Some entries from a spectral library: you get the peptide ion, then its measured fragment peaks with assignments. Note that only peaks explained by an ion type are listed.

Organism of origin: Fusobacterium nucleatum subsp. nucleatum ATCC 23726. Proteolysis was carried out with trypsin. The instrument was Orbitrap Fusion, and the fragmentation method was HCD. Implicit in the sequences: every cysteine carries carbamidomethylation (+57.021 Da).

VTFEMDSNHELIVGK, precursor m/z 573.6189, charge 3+
147.113 31 y1
173.129 71 a2
183.113 15 b2-18
186.124 26 y2-18
201.124 73 b2
204.134 100 y2
221.129 72 internal TF-28
249.124 73 internal TF
277.119 43 internal FE
303.203 50 y3
416.288 14 y4
529.371 12 y5
621.813 20 y11(2+)
658.415 14 y6
677.327 15 y12-18(2+)
795.472 14 y7
1111.575 15 y10
1242.615 12 y11
Estimated confidence: 0.99